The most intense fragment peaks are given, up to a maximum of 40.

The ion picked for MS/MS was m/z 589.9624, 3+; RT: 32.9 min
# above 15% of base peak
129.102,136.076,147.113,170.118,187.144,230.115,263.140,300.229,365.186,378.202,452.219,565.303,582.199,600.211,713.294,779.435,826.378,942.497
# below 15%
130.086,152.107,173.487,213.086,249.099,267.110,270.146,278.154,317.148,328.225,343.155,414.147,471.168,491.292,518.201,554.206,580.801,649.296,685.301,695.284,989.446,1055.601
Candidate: EHM[Oxidation]GEILYK[hydroxyisobutyryl]LSSMK - high
PTMs: oxidation on M3 and hydroxyisobutyrylation on K9 | Formula: C77H126N18O25S2 | Calculated monoisotopic mass: 1766.8583 Da | Precursor mass error: +4.0 ppm | Explained intensity: 65% | Bonds covered: 12 of 13 | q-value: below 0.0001 | Species: Mus musculus
Peak identities: y(1) = 147.113, y(2) = 278.154, y(3) = 365.186, y(4) = 452.219, y(5) = 565.303, y(6) = 779.435, y(7) = 942.497, b(2) = 267.110, b(3) = 414.147, b(4) = 471.168, b(5) = 600.211, b(6) = 713.294, b(7) = 826.378, b(8) = 989.446, y(1)-H2O = 129.102, y(1)-NH3 = 130.086, b(2)-H2O = 249.099, b(5)-H2O = 582.199, b(6)-CH4SO = 649.296, b(6)-H2O = 695.284, a(6) = 685.301, K[hydroxyisobutyryl]L-CO internal = 300.229, K[hydroxyisobutyryl]L internal = 328.225, YK[hydroxyisobutyryl] internal = 378.202, Imm-Y = 136.076

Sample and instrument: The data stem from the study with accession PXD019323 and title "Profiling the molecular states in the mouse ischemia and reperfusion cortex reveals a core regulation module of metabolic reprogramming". The sample comes from Mus musculus. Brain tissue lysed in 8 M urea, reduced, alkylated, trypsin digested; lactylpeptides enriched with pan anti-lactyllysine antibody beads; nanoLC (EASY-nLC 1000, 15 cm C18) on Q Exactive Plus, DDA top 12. Protease used: trypsin. Acquisition details: instrument Q Exactive Plus, fragmentation HCD.